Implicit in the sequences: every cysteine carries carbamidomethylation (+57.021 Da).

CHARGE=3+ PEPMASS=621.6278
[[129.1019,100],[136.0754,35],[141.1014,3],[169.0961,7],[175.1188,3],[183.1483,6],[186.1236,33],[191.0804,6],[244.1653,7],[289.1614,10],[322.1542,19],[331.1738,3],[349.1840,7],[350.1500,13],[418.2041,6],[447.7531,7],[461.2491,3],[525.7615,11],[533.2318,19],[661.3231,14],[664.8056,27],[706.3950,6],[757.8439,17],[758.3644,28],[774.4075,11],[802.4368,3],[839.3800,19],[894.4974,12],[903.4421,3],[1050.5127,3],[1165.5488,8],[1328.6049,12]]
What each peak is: Y immonium at 136.0754; b2-NH3 at 169.0961; y1 at 175.1188; b2 at 186.1236; y2 at 289.1614; YW-CO internal at 322.1542; b3-H2O at 331.1738; b3 at 349.1840; YW internal at 350.1500; y3 at 418.2041; y8 2+ at 525.7615; y4 at 533.2318; y5 at 661.3231; y10 2+ at 664.8056; y11 2+ at 757.8439; y6 at 774.4075; y12 2+ at 839.3800; y7 at 903.4421; y8 at 1050.5127; y9 at 1165.5488; y10 at 1328.6049
Top candidate: GKYWYDFELKDENR
Chance of being right: 0.99
Modified residues: none
Precursor mass error: -1.0 ppm
Matched intensity: 60%
Bonds covered: 12 of 13
Organism: Pseudomonas putida
Order taken from the database: G1-K2

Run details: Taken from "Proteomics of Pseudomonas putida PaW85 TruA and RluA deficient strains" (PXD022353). The sample analysed here came from Pseudomonas putida KT2440. Recorded for this sample: strain: PaW85 (KT2440 isogenic); material: whole cells; genotype: rluA deletion; medium: M9 glucose + casamino acids; time: mid-log phase. Protease for the digest: trypsin. Spectra from LTQ Orbitrap XL.